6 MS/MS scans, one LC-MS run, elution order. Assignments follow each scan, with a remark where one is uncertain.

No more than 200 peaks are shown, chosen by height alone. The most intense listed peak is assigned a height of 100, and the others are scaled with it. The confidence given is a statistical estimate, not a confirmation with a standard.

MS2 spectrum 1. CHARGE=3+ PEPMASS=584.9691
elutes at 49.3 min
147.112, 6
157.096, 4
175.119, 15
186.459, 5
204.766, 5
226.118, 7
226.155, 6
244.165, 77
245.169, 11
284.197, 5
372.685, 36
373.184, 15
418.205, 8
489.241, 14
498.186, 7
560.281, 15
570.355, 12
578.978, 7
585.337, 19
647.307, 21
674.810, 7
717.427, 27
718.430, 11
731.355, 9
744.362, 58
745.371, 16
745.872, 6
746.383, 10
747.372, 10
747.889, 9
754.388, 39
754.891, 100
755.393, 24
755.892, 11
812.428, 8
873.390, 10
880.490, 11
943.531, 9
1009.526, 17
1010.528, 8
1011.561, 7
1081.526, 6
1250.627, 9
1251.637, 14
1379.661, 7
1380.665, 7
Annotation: 175.119: y1, 418.205: y3, 489.241: y4, 560.281: y5, 647.307: y6, 744.362: y7, 372.685: y7^2+, 873.390: y8, 570.355: b5, 717.427: b6, 880.490: b7, 1009.526: b8, 373.184: y7^2+ M+1, 718.430: b6 M+1, 745.371: y7 M+1, 1010.528: b8 M+1
Proposed peptides:
- KLTVQFYEPSAAQDR (0.99)

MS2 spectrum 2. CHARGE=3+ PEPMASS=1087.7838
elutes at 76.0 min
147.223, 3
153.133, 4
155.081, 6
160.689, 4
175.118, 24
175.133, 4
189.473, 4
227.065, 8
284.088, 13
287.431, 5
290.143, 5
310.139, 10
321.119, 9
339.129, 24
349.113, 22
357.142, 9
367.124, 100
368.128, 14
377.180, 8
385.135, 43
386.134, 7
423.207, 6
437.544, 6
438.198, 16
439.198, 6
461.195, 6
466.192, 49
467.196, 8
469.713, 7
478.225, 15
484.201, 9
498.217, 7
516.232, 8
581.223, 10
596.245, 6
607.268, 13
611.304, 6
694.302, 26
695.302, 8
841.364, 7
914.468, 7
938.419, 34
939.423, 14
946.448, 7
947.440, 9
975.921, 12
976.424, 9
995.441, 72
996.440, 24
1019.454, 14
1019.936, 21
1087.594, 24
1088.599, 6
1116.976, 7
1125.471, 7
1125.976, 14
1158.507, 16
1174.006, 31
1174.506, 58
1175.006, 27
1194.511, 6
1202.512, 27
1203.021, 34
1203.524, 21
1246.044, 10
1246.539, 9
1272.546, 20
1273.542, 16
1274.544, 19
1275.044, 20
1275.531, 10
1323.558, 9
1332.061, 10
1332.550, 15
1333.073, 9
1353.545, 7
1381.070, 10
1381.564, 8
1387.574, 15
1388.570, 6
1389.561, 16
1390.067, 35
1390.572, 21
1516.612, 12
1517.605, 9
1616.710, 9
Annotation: 175.118: y1, 290.143: y2, 377.180: y3, 478.225: y4, 607.268: y5, 694.302: y6, 841.364: y7, 938.419: y8, 469.713: y8^2+, 995.441: y9, 498.217: y9^2+, 1158.507: y10, 1272.546: y11, 1387.574: y12, 1516.612: y13, 975.921: y17^2+, 1019.454: y18^2+, 1125.471: y20^2+, 1174.006: y21^2+, 1202.512: y22^2+, 1246.044: y23^2+, 1274.544: y24^2+, 1332.061: y25^2+, 1389.561: y26^2+, 227.065: b2, 284.088: b3, 385.135: b4, 484.201: b5, 461.195: y4-NH3, 1116.976: y20-NH3^2+, 1323.558: y25-NH3^2+, 1381.070: y26-NH3^2+, 367.124: b4-H2O, 466.192: b5-H2O, 581.223: b6-H2O, 357.142: a4, 155.081: internal GP, 310.139: internal PPD, 368.128: b4-H2O M+1, 467.196: b5-H2O M+1, 695.302: y6 M+1, 939.423: y8 M+1, 976.424: y17^2+ M+1, 996.440: y9 M+1, 1125.976: y20^2+ M+1, 1174.506: y21^2+ M+1, 1175.006: y21^2+ M+2, 1203.021: y22^2+ M+1, 1203.524: y22^2+ M+2, 1246.539: y23^2+ M+1, 1273.542: y11 M+1, 1275.044: y24^2+ M+1, 1381.564: y26-NH3^2+ M+1, 1388.570: y12 M+1, 1390.067: y26^2+ M+1, 1390.572: y26^2+ M+2, 1517.605: y13 M+1
Proposed peptides:
- EN(-17.03)GTVDDGSGPPDSPTHVEDNYGPFSETSDR (0.70)

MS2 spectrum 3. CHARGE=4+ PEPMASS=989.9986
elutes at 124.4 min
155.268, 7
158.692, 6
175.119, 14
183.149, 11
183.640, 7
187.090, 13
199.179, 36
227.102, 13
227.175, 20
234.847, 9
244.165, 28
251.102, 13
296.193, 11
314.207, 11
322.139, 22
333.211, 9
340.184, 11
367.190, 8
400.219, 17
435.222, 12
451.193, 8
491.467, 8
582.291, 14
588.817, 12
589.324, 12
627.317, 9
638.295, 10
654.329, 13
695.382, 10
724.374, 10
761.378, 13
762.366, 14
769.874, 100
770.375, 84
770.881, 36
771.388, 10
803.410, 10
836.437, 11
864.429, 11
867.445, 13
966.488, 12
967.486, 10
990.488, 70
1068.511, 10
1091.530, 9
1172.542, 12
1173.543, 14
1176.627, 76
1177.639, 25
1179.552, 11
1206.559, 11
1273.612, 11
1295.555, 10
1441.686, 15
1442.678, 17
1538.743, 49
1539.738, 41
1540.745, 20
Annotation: 333.211: y3, 1172.542: y11, 1273.612: y12, 1441.686: y14, 1538.743: y15, 769.874: y15^2+, 227.175: b2, 314.207: b3, 695.382: b6, 1091.530: y22-H2O^2+, 296.193: b3-H2O, 199.179: a2, 322.139: internal SYA, 340.184: internal PEI, 435.222: internal LSYA, 770.375: y15^2+ M+1, 770.881: y15^2+ M+2, 771.388: y15^2+ M+3, 1173.543: y11 M+1, 1442.678: y14 M+1, 1539.738: y15 M+1, 1540.745: y15 M+2
Proposed peptides:
- ILSYAFPEISPKPDPTLSTTASTPPATSSGDENHISVK as its M+1 isotope (0.60)

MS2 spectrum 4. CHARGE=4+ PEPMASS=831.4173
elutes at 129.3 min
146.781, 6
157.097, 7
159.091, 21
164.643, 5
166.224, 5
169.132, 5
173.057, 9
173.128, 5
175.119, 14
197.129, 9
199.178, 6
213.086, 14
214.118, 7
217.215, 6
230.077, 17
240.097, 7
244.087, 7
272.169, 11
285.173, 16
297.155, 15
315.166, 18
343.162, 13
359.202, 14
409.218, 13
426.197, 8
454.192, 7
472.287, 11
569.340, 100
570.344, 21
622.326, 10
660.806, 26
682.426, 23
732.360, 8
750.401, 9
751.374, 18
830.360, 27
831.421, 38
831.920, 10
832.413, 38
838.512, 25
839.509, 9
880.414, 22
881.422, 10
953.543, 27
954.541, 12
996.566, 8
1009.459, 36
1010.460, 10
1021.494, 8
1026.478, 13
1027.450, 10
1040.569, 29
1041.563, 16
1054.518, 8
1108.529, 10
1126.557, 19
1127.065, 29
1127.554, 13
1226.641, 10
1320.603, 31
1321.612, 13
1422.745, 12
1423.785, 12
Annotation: 175.119: y1, 272.169: y2, 359.202: y3, 472.287: y4, 569.340: y5, 285.173: y5^2+, 682.426: y6, 838.512: y8, 953.543: y9, 1040.569: y10, 1226.641: y11, 1422.745: y13, 1126.557: y20^2+, 751.374: y20^3+, 173.057: b2, 230.077: b3, 343.162: b4, 454.192: b5-H2O, 1054.518: b11-NH3, 315.166: a4, 831.421: parent^4+, 157.097: internal GV, 169.132: internal PV-CO, 197.129: internal PV, 159.091: W immonium, 570.344: y5 M+1, 839.509: y8 M+1, 954.541: y9 M+1, 1127.065: y20^2+ M+1
Proposed peptides:
- GDGLEQSGTLIPNHSQHEPVWSN(+0.98)GVLPISPR (0.90)

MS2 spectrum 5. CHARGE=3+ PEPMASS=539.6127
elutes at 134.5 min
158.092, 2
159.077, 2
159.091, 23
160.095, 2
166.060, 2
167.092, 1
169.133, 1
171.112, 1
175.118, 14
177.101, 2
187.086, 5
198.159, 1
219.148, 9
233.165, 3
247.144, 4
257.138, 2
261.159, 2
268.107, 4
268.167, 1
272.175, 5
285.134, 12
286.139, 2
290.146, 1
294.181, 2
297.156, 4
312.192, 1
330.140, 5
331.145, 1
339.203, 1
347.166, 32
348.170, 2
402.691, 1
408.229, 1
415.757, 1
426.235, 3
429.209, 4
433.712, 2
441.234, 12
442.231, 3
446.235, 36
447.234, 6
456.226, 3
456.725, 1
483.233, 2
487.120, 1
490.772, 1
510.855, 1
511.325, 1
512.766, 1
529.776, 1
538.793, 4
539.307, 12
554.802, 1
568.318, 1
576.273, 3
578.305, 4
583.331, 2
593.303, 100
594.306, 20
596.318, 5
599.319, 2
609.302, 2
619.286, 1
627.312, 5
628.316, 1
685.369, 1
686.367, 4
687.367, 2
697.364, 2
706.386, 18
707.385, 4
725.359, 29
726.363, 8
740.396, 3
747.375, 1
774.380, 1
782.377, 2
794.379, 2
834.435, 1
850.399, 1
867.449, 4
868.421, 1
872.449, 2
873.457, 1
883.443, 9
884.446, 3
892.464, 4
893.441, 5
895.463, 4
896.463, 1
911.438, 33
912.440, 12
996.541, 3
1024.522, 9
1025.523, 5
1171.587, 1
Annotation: 175.118: y1, 290.146: y2, 347.166: y3, 446.235: y4, 593.303: y5, 297.156: y5^2+, 706.386: y6, 892.464: y7, 285.134: b2, 483.233: b4, 596.318: b5, 725.359: b6, 911.438: b7, 456.226: b7^2+, 1024.522: b8, 512.766: b8^2+, 1171.587: b9, 158.092: y1-NH3, 330.140: y3-NH3, 429.209: y4-NH3, 576.273: y5-NH3, 578.305: b5-H2O, 257.138: a2, 697.364: a6, 883.443: a7, 219.148: internal FV-CO, 233.165: internal IF-CO, 247.144: internal FV, 261.159: internal IF, 294.181: internal PTL-H2O, 312.192: internal PTL, 441.234: internal PTLE, 447.234: internal WIF, 627.312: internal PTLEW, 740.396: internal PTLEWI, 159.091: W immonium, 160.095: W immonium M+1, 286.139: b2 M+1, 331.145: y3-NH3 M+1, 348.170: y3 M+1, 456.725: b7^2+ M+1, 594.306: y5 M+1, 628.316: internal PTLEW M+1, 707.385: y6 M+1, 726.363: b6 M+1, 884.446: a7 M+1, 912.440: b7 M+1, 1025.523: b8 M+1
Proposed peptides:
- FHPTLEWIFVGDR (0.99)

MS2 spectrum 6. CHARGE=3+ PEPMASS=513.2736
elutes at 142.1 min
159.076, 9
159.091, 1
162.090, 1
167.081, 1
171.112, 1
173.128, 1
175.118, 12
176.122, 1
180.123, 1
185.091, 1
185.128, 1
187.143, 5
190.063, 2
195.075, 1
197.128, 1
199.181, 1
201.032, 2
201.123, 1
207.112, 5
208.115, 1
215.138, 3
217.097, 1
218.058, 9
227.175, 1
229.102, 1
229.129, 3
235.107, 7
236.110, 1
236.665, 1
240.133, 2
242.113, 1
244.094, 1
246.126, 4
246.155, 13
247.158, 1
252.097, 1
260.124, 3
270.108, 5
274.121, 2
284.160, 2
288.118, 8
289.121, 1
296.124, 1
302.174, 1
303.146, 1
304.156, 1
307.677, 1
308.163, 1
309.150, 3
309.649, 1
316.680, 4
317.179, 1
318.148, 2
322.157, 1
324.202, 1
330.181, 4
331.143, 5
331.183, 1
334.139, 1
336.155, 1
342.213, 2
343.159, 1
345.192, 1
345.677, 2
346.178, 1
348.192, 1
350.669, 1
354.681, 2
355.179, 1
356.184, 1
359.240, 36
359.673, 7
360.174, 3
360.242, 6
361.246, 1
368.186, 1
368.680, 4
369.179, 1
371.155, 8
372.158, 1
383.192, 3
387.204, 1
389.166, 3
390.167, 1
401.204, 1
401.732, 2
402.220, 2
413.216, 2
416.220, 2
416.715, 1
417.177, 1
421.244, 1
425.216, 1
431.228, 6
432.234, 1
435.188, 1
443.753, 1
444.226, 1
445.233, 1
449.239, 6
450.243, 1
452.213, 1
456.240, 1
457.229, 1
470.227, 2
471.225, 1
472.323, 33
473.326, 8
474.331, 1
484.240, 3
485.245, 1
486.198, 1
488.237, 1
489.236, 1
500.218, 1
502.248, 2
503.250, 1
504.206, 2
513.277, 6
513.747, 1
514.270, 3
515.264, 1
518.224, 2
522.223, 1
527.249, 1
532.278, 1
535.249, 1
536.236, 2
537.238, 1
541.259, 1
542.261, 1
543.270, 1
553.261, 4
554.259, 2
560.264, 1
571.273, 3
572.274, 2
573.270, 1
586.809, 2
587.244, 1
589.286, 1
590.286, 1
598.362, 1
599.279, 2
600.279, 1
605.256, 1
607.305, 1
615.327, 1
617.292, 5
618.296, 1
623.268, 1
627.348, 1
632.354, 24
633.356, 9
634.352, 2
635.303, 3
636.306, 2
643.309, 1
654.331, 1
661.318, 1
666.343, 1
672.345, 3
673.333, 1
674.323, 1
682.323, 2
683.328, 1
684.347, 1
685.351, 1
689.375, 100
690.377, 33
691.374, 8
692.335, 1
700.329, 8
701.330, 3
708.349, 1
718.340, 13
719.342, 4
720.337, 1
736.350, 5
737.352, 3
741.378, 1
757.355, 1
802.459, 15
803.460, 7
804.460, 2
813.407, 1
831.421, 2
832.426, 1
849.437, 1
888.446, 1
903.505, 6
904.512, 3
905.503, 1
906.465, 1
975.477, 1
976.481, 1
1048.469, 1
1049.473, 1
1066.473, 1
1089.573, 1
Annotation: 175.118: y1, 246.155: y2, 359.240: y3, 180.123: y3^2+, 472.323: y4, 236.665: y4^2+, 632.354: y5, 316.680: y5^2+, 689.375: y6, 345.192: y6^2+, 802.459: y7, 401.732: y7^2+, 903.505: y8, 1089.573: y9, 235.107: b2, 348.192: b3, 449.239: b4, 635.303: b5, 736.350: b6, 849.437: b7, 229.129: y2-NH3, 342.213: y3-NH3, 615.327: y5-NH3, 672.345: y6-NH3, 586.809: y10-H2O^2+, 217.097: b2-H2O, 330.181: b3-H2O, 431.228: b4-H2O, 617.292: b5-H2O, 718.340: b6-H2O, 831.421: b7-H2O, 888.446: b8-H2O, 1048.469: b9-H2O, 207.112: a2, 421.244: a4, 607.305: a5, 171.112: internal LG, 173.128: internal SI-CO, 185.128: internal LA, 187.143: internal IT-CO, 190.063: internal GC(+57.02)-CO, 197.128: internal IT-H2O, 199.181: internal IL-CO, 201.123: internal SI, 215.138: internal IT, 218.058: internal GC(+57.02), 227.175: internal IL, 246.126: internal C(+57.02)I-CO, 260.124: internal TE(+57.02)-CO, 270.108: internal TE(+57.02)-H2O, 274.121: internal C(+57.02)I, 288.118: internal TE(+57.02), 331.143: internal LGC(+57.02), 371.155: internal TE(+57.02)T-H2O, 383.192: internal ITE(+57.02)-H2O, 387.204: internal C(+57.02)IL, 389.166: internal TE(+57.02)T, 401.204: internal ITE(+57.02), 444.226: internal LGC(+57.02)I, 488.237: internal SITE(+57.02), 502.248: internal ITE(+57.02)T, 176.122: y1 M+1, 208.115: a2 M+1, 236.110: b2 M+1, 247.158: y2 M+1, 289.121: internal TE(+57.02) M+1, 317.179: y5^2+ M+1, 331.183: b3-H2O M+1, 360.242: y3 M+1, 361.246: y3 M+2, 372.158: internal TE(+57.02)T-H2O M+1, 390.167: internal TE(+57.02)T M+1, 432.234: b4-H2O M+1, 445.233: internal LGC(+57.02)I M+1, 450.243: b4 M+1, 473.326: y4 M+1, 474.331: y4 M+2, 489.236: internal SITE(+57.02) M+1, 503.250: internal ITE(+57.02)T M+1, 618.296: b5-H2O M+1, 633.356: y5 M+1, 636.306: b5 M+1, 690.377: y6 M+1, 691.374: y6 M+2, 719.342: b6-H2O M+1, 737.352: b6 M+1, 803.460: y7 M+1, 804.460: y7 M+2, 832.426: b7-H2O M+1, 904.512: y8 M+1, 1049.473: b9-H2O M+1
Proposed peptides:
- FSITE(+57.02)TLGC(+57.02)ILAR (0.90)

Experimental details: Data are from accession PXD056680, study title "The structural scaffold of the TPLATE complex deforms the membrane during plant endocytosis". This one is from Arabidopsis thaliana. The study determines the structure and flexibility of the plant TPLATE endocytic complex by integrative structural approaches including crosslinking mass spectrometry. Digest: trypsin.